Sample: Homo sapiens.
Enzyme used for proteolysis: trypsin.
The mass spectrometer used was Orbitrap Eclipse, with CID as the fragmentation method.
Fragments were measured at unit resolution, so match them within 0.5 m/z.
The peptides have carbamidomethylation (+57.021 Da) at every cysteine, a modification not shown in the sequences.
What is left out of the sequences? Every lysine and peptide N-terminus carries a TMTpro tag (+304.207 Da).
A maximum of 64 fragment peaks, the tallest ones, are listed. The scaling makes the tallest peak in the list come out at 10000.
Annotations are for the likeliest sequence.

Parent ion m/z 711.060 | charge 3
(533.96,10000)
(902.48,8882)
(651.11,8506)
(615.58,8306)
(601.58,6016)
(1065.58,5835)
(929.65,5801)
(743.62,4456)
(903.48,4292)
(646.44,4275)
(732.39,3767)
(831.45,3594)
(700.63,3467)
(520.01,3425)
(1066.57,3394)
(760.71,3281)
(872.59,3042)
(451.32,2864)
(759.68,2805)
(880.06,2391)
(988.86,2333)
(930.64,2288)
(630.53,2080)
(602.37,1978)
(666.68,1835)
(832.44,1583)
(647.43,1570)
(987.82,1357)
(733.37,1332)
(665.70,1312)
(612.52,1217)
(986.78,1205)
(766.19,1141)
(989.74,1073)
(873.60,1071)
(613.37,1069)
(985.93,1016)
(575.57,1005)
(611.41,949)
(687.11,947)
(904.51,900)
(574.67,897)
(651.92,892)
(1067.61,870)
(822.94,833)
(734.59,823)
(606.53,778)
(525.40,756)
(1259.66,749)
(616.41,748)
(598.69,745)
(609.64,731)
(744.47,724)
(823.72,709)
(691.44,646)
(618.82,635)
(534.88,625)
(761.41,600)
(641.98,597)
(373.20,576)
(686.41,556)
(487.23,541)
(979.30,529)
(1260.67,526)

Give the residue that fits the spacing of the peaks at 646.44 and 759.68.
The difference is 113.24, which corresponds to leucine or isoleucine (L/I), residue mass 113.08.

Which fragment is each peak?
* 373.20 = y3+ +PTR
* 487.23 = y4+ +N
* 732.39 = y6+ +MN
* 831.45 = y7+ +V
* 902.48 = y8+ +A
* 1065.58 = y9+ +Y
* 1259.66 = y11+ +GH
* 630.53 = y11++
* 687.11 = y12++ +L
* 743.62 = y13++ +L
* 646.44 = b3+ +ILD
* 759.68 = b4+ +L
* 872.59 = b5+ +L
* 929.65 = b6+ +G
* 615.58 = b8++ +HY
* 651.11 = b9++ +A
* 700.63 = b10++ +V
* 766.19 = b11++ +M
* 822.94 = b12++ +N
* 880.06 = b13++ +N
* 979.30 = b15++ +PT
* 606.53 = b8-H2O++
* 641.98 = b9-H2O++
* 691.44 = b10-H2O++
* 601.58 = y10++ or y5+
* 647.43 = b3+ iso1
* 733.37 = y6+ iso1
* 832.44 = y7+ iso1
* 873.60 = b5+ iso1
* 903.48 = y8+ iso1
* 930.64 = b6+ iso1
* 1066.57 = y9+ iso1
* 1260.67 = y11+ iso1

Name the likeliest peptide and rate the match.
ILDLLGHYAVMNNPTR (confidence 99%)